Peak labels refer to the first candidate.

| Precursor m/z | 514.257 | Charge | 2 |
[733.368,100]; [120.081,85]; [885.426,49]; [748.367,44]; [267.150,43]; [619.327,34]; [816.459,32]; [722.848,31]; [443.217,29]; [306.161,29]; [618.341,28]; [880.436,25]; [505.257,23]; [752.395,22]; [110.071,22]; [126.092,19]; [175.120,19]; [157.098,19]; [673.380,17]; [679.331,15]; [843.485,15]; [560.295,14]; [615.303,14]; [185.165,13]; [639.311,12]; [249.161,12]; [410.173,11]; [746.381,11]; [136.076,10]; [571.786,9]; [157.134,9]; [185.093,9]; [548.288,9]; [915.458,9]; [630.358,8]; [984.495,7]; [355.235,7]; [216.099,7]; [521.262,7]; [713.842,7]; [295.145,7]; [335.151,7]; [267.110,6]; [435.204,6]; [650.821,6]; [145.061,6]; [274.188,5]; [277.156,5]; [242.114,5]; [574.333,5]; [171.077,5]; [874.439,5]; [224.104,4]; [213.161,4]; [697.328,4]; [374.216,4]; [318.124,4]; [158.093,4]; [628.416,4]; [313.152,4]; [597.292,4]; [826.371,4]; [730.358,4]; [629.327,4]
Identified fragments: 175.120 y1 +R | 335.151 y2 +C[Carbamidomethyl] | 505.257 y3 +K[Acetyl] | 618.341 y4 +I | 733.368 y5 +D | 880.436 y6 +F | 295.145 b2 +FF | 410.173 b3 +D | 158.093 y1-NH3 | 318.124 y2-NH3 | 267.150 a2 | 120.081 imm. F | 126.092 imm. K(ac)-NH3
Possible identities: {"FFDIK[Acetyl]C[Carbamidomethyl]R": "99%"}
Bonds covered: 6 of 6
Protein match: C-1-tetrahydrofolate synthase, mitochondrial (MIS1, P09440)
Protein positions: 721-727
Residues the ladder does not order: none

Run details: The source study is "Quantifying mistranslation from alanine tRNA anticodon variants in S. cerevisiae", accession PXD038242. The sample comes from Saccharomyces cerevisiae. Protein digestion was performed with trypsin. Setup: Orbitrap Eclipse, HCD.